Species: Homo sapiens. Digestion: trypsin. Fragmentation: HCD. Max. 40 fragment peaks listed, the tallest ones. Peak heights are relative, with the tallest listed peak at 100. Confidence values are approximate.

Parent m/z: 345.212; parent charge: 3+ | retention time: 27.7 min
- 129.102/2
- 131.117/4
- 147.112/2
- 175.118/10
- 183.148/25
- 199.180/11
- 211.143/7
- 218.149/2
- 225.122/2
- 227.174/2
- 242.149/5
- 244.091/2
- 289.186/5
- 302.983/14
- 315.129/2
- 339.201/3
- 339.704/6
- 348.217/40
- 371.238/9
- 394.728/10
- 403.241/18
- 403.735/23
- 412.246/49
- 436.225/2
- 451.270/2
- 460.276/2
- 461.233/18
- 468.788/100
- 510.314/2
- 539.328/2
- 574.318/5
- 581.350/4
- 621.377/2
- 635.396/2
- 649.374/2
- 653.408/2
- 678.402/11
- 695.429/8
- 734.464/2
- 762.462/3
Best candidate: PLQPARPVR
Confidence: 0.99
Monoisotopic mass: 1032.6192 Da
Bonds covered: 5 of 8
Source protein: Uncharacterized protein C8orf88 (C8orf88, P0DMB2)
Protein's organism: Homo sapiens
Measured neutral mass: 1032.614 Da
Ion assignments: 175.118 y1; 371.238 y3; 695.429 y6; 348.217 y6++; 412.246 y7++; 468.788 y8++; 211.143 b2; 339.201 b3; 510.314 y4-NH3; 581.350 y5-NH3; 678.402 y6-NH3; 339.704 y6-NH3++; 403.735 y7-NH3++; 460.276 y8-NH3++; 183.148 a2; 242.149 internal LQ